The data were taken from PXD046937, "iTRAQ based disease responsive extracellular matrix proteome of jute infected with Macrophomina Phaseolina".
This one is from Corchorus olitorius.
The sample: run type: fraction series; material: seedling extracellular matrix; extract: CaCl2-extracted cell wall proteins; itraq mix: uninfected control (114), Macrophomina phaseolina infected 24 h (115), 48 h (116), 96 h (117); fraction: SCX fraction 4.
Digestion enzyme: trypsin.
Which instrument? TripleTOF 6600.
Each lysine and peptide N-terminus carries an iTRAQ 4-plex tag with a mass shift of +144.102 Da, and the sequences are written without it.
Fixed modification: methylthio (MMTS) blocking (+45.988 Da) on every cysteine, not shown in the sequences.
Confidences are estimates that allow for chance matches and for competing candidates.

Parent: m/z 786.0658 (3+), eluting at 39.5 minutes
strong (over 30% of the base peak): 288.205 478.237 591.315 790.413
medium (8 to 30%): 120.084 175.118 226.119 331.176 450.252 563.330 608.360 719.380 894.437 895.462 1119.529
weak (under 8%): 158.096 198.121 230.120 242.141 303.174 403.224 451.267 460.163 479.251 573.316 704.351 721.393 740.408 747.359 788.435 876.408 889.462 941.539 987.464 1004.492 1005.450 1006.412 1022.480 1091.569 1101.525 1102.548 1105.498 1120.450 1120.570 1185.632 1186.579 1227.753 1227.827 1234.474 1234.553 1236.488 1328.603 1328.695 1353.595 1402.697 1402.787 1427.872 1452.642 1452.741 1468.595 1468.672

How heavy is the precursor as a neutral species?
2355.176 Da [(m/z − 1.00728) × 3].

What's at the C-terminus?
The residue is arginine (R).

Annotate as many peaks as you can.
175.118 → y1 +R
288.205 → y2 +I
403.224 → y3 +D
747.359 → y7
894.437 → y8 +F
1022.480 → y9 +Q
1119.529 → y10 +P
331.176 → b2 +DA
478.237 → b3 +F
591.315 → b4 +L
719.380 → b5 +Q
790.413 → b6 +A
876.408 → y8-18
1004.492 → y9-18
1005.450 → y9-17
1101.525 → y10-18
573.316 → b4-18
303.174 → a2
450.252 → a3
563.330 → a4
198.121 → internal PQ-28
226.119 → internal PQ

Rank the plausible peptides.
DAFLQAVNSFPQFGTADDIR
Confidence: 0.99

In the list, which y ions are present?
y1, y2, y3, y7, y8, y9 and y10.

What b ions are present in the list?
b2, b3, b4, b5 and b6.